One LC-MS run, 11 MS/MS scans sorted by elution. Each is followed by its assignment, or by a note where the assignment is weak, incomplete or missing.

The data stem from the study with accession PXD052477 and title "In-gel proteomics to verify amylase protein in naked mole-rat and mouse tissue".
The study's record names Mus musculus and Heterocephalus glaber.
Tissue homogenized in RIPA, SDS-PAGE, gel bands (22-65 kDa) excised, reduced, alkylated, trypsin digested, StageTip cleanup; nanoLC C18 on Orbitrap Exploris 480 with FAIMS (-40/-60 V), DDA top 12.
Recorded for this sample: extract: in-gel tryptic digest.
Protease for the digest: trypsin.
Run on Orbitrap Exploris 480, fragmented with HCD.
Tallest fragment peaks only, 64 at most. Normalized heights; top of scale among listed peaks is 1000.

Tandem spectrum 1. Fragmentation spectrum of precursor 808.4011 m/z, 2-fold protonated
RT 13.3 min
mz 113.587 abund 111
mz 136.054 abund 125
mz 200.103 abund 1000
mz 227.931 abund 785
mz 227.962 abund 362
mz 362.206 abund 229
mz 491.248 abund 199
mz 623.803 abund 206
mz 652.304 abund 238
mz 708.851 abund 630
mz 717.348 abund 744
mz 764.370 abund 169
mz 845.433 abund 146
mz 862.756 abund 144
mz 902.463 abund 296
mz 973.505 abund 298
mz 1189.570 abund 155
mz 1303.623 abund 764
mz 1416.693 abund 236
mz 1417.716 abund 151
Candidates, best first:
* AQIGGSEAGKPEQ[+0.9840]SGAK, probability 0.98
Mods: deamidation on Q13 | Backbone bonds with an ion: 10 of 16
Marked peaks: 200.10 b2, 1303.62 y14, 717.35 y7, 708.85 y15^2+, 973.51 y10, 902.46 y9, 652.30 y14^2+, 1416.69 y15, 362.21 y4, 623.80 y13^2+, 491.25 y5, 764.37 y16-17^2+, 1189.57 y12, 845.43 y8

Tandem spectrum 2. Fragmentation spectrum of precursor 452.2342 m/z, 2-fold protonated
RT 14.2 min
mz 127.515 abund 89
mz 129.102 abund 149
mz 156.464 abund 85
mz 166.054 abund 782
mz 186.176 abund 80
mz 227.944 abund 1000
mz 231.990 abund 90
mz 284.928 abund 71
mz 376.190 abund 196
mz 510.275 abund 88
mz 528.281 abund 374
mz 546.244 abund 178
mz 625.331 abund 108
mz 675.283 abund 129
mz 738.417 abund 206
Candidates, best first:
* KAQ[+0.9840]AQPIM[+15.9949], probability 0.35
* KAQAQ[+0.9840]PIM[+15.9949], probability 0.30
* other, probability 0.35
Same sequence; the site is what is uncertain.
Marked peaks (first sequence): 166.05 y1, 528.28 b5, 738.42 b7, 376.19 y3, 625.33 b6

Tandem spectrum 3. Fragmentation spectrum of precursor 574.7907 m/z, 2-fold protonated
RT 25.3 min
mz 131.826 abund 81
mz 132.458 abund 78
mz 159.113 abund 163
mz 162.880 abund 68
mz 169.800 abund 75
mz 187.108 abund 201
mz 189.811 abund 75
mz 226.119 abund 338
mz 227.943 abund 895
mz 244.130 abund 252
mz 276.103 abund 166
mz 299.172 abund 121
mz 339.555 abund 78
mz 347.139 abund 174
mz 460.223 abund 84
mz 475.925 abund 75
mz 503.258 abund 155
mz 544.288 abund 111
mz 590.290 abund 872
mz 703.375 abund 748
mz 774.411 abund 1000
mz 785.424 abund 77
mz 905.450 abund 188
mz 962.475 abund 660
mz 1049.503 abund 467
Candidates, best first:
* VSGMALSEQAR, probability 0.99
Mods: none | Backbone bonds with an ion: 7 of 10 | From protein: Glycerate kinase (GLYCTK, G5AXM5) | Protein positions: 29-39 | Termini: one end was not made by the enzyme
Marked peaks: 774.41 y7, 590.29 y5, 703.38 y6, 962.48 y9, 1049.50 y10, 226.12 b3-18, 244.13 b3, 187.11 b2, 905.45 y8, 347.14 int SGMA, 276.10 int SGM, 159.11 a2, 503.26 y4

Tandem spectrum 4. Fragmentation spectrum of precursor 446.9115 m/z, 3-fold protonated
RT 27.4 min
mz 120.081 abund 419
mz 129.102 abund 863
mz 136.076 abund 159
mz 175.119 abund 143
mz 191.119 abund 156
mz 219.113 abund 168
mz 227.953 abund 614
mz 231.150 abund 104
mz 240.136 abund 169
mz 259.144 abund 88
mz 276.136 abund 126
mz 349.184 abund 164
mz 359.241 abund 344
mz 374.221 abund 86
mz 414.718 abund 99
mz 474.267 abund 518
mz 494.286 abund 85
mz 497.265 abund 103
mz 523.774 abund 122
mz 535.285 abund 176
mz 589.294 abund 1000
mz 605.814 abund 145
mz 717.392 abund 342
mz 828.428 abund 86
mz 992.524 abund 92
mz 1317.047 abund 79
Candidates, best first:
* KFAFQKN[+0.9840]DLAR, probability 0.99
Mods: deamidation on N7 | Backbone bonds with an ion: 7 of 10
Marked peaks: 589.29 y5, 474.27 y4, 120.08 immonium F, 359.24 y3, 717.39 y6, 219.11 int FA, 191.12 int FA-28, 605.81 y10^2+, 175.12 y1, 276.14 int FQ, 414.72 y7-17^2+, 992.52 y8, 259.14 b2-17, 828.43 y7-17

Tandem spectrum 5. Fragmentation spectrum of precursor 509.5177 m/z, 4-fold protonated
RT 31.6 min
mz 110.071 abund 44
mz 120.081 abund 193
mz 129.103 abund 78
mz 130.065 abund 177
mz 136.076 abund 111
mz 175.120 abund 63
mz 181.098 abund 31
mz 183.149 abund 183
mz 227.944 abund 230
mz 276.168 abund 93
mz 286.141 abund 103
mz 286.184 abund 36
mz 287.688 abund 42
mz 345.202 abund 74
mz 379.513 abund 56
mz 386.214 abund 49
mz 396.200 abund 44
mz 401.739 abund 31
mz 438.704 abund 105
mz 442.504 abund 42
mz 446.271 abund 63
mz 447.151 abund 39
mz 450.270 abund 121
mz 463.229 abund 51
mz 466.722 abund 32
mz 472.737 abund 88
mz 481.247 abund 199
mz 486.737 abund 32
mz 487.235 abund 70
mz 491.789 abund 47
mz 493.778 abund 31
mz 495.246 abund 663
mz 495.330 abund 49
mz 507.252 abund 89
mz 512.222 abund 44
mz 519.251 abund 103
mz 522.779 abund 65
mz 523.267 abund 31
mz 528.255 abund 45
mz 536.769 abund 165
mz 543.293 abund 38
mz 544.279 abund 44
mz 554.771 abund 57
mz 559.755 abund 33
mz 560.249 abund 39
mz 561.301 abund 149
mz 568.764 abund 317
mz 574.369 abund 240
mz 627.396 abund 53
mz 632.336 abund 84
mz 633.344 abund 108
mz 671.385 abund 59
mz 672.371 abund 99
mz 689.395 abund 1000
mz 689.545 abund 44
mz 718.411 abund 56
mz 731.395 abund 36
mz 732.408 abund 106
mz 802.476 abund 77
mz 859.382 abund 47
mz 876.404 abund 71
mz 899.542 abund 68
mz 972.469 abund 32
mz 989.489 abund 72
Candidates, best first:
* FKHENYGLM[+15.9949]PLN[+0.9840]GTLRK, probability 0.90
Mods: oxidation on M9 and deamidation on N12 | Backbone bonds with an ion: 7 of 16 | From protein: Dimethylaniline monooxygenase [N-oxide-forming] 3 (LOC101711325, G5BGT6) | Protein positions: 264-280
Marked peaks: 689.40 y6, 495.25 b8^2+, 568.76 b9^2+, 574.37 y5, 120.08 immonium F, 450.27 y8^2+, 136.08 immonium Y, 438.70 b7^2+, 286.14 int LN[+0.9840]G, 672.37 y6-17, 276.17 b2, 129.10 y1-18, 802.48 y7, 345.20 y6^2+, 989.49 b8, 876.40 b7, 899.54 y8, 671.39 y6-18, 379.51 b9^3+, 859.38 b7-17, 396.20 b3-17, 110.07 immonium H, 287.69 y5^2+, 560.25 b9-17^2+, 286.18 y2-17, 559.76 b9-18^2+, 486.74 b8-17^2+, 972.47 b8-17, 401.74 y7^2+

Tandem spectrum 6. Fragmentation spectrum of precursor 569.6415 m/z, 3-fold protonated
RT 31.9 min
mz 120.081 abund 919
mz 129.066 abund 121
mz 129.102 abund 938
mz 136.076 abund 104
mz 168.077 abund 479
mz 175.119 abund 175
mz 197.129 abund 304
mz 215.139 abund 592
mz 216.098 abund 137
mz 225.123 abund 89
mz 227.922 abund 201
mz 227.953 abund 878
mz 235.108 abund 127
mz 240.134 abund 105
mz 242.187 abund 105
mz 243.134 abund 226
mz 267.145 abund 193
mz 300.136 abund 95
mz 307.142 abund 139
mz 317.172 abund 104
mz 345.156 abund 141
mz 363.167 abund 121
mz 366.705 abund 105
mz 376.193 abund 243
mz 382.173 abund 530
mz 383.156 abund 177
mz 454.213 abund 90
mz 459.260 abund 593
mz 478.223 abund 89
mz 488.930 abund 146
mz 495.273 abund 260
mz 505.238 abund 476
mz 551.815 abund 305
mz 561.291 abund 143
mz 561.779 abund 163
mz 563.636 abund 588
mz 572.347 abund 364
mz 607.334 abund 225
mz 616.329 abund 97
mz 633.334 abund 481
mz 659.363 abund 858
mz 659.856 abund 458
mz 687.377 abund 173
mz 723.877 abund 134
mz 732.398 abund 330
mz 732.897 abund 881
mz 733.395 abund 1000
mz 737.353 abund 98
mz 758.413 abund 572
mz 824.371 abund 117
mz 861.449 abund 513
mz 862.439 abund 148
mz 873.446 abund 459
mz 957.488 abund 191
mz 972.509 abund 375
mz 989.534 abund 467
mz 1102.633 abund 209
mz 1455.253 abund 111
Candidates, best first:
* Q[+0.9840]LFSQIKEVKENSR, probability 0.90
* QLFSQ[+0.9840]IKEVKENSR, probability 0.05
Same sequence; the site is what is uncertain.
Mods: deamidation on Q1 | Backbone bonds with an ion: 10 of 13
Marked peaks (first sequence): 733.40 y12^2+ isotope, 120.08 immonium F, 732.90 y12^2+, 659.36 y11^2+, 215.14 a2, 563.64 precursor-18^3+, 861.45 y7, 633.33 y5, 505.24 y4, 989.53 y8, 972.51 y8-17, 732.40 y6, 551.82 y9^2+, 495.27 y8^2+, 376.19 y3, 243.13 b2, 607.33 y10-17^2+, 1102.63 y9, 175.12 y1, 488.93 y12^3+, 345.16 int FSQ-18, 216.10 int SQ, 723.88 y12-18^2+, 235.11 int FS, 363.17 int FSQ, 242.19 int IK, 366.71 y6^2+, 317.17 y5^2+, 225.12 b2-18

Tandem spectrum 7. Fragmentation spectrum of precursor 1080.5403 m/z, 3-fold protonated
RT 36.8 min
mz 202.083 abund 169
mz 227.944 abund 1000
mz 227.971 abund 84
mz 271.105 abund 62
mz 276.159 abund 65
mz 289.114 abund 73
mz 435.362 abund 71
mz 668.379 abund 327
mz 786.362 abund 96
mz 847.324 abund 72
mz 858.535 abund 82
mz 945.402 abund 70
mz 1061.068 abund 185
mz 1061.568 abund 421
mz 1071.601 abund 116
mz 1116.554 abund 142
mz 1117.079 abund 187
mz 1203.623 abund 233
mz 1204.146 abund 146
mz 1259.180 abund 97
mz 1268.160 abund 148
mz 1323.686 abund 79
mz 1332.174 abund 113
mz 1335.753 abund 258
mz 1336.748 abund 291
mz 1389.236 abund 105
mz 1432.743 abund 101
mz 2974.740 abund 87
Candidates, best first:
* SNSSSLEEGVQPSEQKSEPPAPDKVLLEEK picked at isotope +1, probability 0.50
* other, probability 0.50
Marked peaks: 1061.57 y19^2+ isotope, 668.38 y12^2+, 1336.75 y12 isotope, 1335.75 y12, 1061.07 y19^2+, 202.08 b2, 1116.55 y20-17^2+, 1332.17 y24^2+, 858.54 y7, 1323.69 y24-17^2+, 289.11 b3, 276.16 y2, 271.11 b3-18

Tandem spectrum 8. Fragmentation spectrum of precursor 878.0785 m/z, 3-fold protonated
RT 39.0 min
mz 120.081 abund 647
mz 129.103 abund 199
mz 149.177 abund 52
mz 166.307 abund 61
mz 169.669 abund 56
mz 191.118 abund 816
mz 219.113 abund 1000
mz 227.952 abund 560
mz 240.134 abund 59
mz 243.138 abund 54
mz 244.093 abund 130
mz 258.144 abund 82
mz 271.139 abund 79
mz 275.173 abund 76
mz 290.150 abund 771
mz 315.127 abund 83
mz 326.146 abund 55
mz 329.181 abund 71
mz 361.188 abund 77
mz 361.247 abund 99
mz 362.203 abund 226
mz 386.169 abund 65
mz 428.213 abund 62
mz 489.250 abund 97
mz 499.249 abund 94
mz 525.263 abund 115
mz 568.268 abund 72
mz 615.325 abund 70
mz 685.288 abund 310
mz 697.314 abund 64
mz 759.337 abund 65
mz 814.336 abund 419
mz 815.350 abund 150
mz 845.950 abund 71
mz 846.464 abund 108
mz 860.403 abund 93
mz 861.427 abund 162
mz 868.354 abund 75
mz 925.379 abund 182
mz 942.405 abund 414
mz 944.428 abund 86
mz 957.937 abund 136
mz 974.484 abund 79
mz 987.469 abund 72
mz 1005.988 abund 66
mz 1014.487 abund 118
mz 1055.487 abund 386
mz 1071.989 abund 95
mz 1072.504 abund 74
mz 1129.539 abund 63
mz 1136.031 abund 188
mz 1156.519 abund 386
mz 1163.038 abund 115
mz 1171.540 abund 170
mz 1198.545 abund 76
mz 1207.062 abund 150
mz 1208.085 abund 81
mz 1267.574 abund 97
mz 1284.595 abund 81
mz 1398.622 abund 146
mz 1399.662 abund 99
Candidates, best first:
* AFAAGADIKEMQNQTLQEC[+57.0215]YSQK picked at isotope +1, probability 0.99
Mods: carbamidomethylation on C19 | Backbone bonds with an ion: 17 of 22
Marked peaks: 219.11 b2, 191.12 a2, 290.15 b3, 120.08 immonium F, 814.34 y6, 942.41 y7, 1055.49 y8, 1156.52 y9, 685.29 y5, 362.20 y3, 129.10 y1-18, 1136.03 y19^2+, 925.38 y7-17, 1171.54 y20^2+, 1207.06 y21^2+, 1398.62 y11, 957.94 y15^2+, 244.09 int GAD, 1014.49 y16^2+, 1163.04 y20-17^2+, 525.26 y4, 1267.57 y10-17, 489.25 b6, 1071.99 y17^2+, 315.13 int AGAD, 258.14 y2-17, 1284.60 y10, 271.14 int AAGA, 974.48 b10, 361.19 b4, 275.17 y2, 1198.55 y21-17^2+

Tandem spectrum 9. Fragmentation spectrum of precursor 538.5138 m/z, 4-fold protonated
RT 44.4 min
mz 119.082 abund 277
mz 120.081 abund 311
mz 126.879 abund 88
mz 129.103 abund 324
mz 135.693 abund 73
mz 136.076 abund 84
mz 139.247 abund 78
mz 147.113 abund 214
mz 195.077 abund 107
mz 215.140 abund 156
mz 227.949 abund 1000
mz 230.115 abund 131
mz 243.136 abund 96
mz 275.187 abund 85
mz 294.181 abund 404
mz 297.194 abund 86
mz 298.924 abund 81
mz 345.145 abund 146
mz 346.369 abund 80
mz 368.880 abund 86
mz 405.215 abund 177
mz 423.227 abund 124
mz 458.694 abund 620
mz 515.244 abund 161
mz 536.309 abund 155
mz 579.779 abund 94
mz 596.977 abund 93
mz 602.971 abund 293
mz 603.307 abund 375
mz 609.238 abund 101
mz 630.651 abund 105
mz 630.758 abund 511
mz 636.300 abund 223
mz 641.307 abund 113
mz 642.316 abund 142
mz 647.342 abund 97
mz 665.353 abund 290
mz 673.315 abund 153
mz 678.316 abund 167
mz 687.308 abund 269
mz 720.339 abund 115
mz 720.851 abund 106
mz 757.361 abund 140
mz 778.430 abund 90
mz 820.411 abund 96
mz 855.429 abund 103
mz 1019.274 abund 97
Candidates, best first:
* TQDPAKAPNSPDILEIEFK + a calcium ion in place of two protons (+37.947 Da) (site open), probability 0.90
Marked peaks: 630.76 b12^2+, 294.18 y2, 603.31 y16^3+ isotope, 129.10 y1-18, 120.08 immonium F, 602.97 y16^3+, 665.35 y5, 687.31 b13^2+, 147.11 y1, 405.22 b8^2+, 536.31 y4, 345.15 b3, 230.12 b2, 423.23 y3, 720.34 y12^2+, 641.31 y17^3+, 855.43 y15^2+, 647.34 y5-18, 778.43 y6, 297.19 int PAK

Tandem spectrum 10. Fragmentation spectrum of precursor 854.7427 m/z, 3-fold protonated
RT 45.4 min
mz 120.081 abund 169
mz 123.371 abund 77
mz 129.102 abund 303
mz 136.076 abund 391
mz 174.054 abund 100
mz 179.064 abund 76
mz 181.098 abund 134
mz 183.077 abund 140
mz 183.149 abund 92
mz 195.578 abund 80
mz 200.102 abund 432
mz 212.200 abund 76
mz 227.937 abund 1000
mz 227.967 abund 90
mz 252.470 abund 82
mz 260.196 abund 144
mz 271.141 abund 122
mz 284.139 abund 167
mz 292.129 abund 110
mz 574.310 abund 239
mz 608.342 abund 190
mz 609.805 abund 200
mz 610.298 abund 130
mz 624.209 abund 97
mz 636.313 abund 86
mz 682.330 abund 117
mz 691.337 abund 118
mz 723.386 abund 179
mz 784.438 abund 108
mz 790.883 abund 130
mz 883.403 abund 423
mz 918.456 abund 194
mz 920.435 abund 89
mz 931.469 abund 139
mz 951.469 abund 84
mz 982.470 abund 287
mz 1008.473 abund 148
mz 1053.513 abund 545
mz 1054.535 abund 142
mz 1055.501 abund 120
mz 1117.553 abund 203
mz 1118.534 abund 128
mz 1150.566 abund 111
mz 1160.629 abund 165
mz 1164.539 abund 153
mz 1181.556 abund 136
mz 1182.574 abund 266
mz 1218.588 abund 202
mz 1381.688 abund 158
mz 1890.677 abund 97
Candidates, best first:
* AQAFRPLM[+15.9949]ADTYQAVC[+57.0215]DGTW[+3.9949]KL, probability 0.85
* other, probability 0.15
Mods: oxidation on M8, carbamidomethylation on C16 and oxidation to kynurenine on W20 | Backbone bonds with an ion: 14 of 21 | From protein: long-chain-fatty-acid--CoA ligase (Slc27a5, G5B3G7) | Protein positions: 669-690
Marked peaks: 1053.51 y9, 200.10 b2, 883.40 y7, 136.08 immonium Y, 982.47 y8, 574.31 b5, 1117.55 b10, 1218.59 b11, 609.81 b11^2+, 608.34 y5, 120.08 immonium F, 1164.54 y10-17, 260.20 y2, 183.08 b2-17, 931.47 b8, 1181.56 y10, 790.88 b14^2+, 271.14 b3, 691.34 b12^2+, 682.33 b12-18^2+, 292.13 int YQ, 784.44 b7, 920.44 b16^2+

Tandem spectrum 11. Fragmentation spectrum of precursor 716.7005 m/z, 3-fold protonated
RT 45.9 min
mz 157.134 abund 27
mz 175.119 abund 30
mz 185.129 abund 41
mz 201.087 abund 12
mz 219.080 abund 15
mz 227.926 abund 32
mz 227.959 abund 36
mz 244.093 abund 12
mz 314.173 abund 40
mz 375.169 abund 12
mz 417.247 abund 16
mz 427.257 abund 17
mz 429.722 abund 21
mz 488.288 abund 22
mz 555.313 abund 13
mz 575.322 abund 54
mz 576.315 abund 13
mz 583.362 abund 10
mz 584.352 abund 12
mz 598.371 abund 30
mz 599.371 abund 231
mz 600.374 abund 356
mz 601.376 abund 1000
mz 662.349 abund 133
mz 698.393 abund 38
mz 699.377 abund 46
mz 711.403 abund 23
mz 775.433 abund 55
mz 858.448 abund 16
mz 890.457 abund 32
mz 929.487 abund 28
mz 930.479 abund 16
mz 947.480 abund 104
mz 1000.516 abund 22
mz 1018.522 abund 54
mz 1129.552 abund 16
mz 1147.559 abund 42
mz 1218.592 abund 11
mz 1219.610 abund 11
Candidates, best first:
* ALELQGVM[+15.9949]AAEAGDLSSALER picked at isotope +1, probability 0.90
Mods: oxidation on M8 | Backbone bonds with an ion: 17 of 20
Marked peaks: 662.35 y6, 947.48 y9, 775.43 y7, 575.32 y5, 1018.52 y10, 1147.56 y11, 185.13 b2, 314.17 b3, 890.46 y8, 175.12 y1, 929.49 b9, 157.13 a2, 711.40 b7, 1000.52 b10, 488.29 y4, 427.26 b4, 858.45 b8, 1129.55 b11, 417.25 y3, 555.31 b5, 244.09 int AGD, 375.17 int GVM[+15.9949]A, 1218.59 y12